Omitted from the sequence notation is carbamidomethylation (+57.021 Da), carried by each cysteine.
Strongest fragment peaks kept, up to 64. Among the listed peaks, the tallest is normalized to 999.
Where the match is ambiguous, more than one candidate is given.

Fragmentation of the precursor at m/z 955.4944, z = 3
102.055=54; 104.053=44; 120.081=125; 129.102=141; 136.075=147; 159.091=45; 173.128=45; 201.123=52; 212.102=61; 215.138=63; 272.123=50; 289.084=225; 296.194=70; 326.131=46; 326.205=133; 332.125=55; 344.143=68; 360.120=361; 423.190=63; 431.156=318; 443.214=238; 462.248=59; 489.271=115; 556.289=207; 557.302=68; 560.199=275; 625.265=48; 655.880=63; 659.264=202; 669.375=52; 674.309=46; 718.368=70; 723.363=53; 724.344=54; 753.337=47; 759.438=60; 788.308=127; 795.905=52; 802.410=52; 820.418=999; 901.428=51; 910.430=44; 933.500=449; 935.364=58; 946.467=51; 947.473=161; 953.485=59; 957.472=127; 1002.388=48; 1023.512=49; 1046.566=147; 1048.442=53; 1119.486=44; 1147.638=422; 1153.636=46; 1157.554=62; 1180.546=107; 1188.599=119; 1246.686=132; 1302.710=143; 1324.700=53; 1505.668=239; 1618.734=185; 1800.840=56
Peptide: (+42.01)-MDAAEVEFLAEKELVTIIPNFSLDK (very strong, 99%)
Modified residues: acetylation on the N-terminus
Monoisotopic mass: 2863.4565 Da
Error: +1.7 ppm
Intensity explained: 70%
Backbone bonds with an ion: 17 of 24
Protein match: DNA replication complex GINS protein PSF2 (GINS2, Q9Y248)
Position in protein: 1-25
Protein's organism: Homo sapiens
Measured neutral mass: 2863.461 Da
Residues whose order the peaks leave open: M1-D2, E11-E13, N20-F21, S22-K25
Peak labels:
102.055=54 (imm E); 104.053=44 (imm M); 120.081=125 (imm F); 129.102=141 (y1-18); 136.075=147 (n/a); 159.091=45 (n/a); 173.128=45 (internal-VT-28); 201.123=52 (internal-VT); 212.102=61 (internal-PN); 215.138=63 (internal-TI); 272.123=50 (internal-AAE); 289.084=225 (b2); 296.194=70 (n/a); 326.131=46 (n/a); 326.205=133 (n/a); 332.125=55 (a3); 344.143=68 (n/a); 360.120=361 (b3); 423.190=63 (n/a); 431.156=318 (b4); 443.214=238 (n/a); 462.248=59 (y4); 489.271=115 (internal-VEFL); 556.289=207 (n/a); 557.302=68 (n/a); 560.199=275 (b5); 625.265=48 (n/a); 655.880=63 (n/a); 659.264=202 (b6); 669.375=52 (n/a); 674.309=46 (internal-PNFSLD); 718.368=70 (n/a); 723.363=53 (y6); 724.344=54 (n/a); 753.337=47 (b13^2+); 759.438=60 (n/a); 788.308=127 (b7); 795.905=52 (n/a); 802.410=52 (y7-18); 820.418=999 (y7); 901.428=51 (b16-17^2+); 910.430=44 (n/a); 933.500=449 (y8); 935.364=58 (b8); 946.467=51 (n/a); 947.473=161 (n/a); 953.485=59 (n/a); 957.472=127 (b17-18^2+); 1002.388=48 (n/a); 1023.512=49 (n/a); 1046.566=147 (y9); 1048.442=53 (b9); 1119.486=44 (b10); 1147.638=422 (y10); 1153.636=46 (n/a); 1157.554=62 (n/a); 1180.546=107 (n/a); 1188.599=119 (n/a); 1246.686=132 (y11); 1302.710=143 (n/a); 1324.700=53 (n/a); 1505.668=239 (b13); 1618.734=185 (b14); 1800.840=56 (b16-18)

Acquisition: Taxonomy: Homo sapiens. The sample was digested using trypsin. Fragmentation was carried out by HCD.